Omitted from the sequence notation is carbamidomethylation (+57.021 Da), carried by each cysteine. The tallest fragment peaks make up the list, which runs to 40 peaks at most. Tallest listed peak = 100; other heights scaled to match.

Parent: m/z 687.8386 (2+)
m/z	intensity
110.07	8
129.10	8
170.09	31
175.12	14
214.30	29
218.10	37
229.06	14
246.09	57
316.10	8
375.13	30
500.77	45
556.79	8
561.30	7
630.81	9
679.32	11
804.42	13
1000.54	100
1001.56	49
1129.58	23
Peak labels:
- y1 +R, 175.12
- y4 +EKE, 561.30
- y6 +DK, 804.42
- y8 +PV, 1000.54
- y8²⁺, 500.77
- y9 +E, 1129.58
- y10²⁺ +M, 630.81
- b2 +NM, 246.09
- b3 +E, 375.13
- y9-NH3²⁺, 556.79
- b2-NH3, 229.06
- a2, 218.10
- parent-NH3²⁺, 679.32
Ranked matches:
1. NMEPVDKEKER (confidence 99%)
Theoretical neutral mass: 1373.6609 Da
Mass error: +1.3 ppm
Intensity explained: 73%
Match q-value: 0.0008
Protein match: Septin-7 (DPMN_193082, A0A9D3Y618)
Location: 68-78
Order not shown by the fragments: P4-V5, D6-K7, E8-E10

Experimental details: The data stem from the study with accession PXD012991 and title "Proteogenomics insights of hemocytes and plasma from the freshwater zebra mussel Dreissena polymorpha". organism=Dreissena polymorpha. Protease for the digest: trypsin. Instrument used: Q Exactive.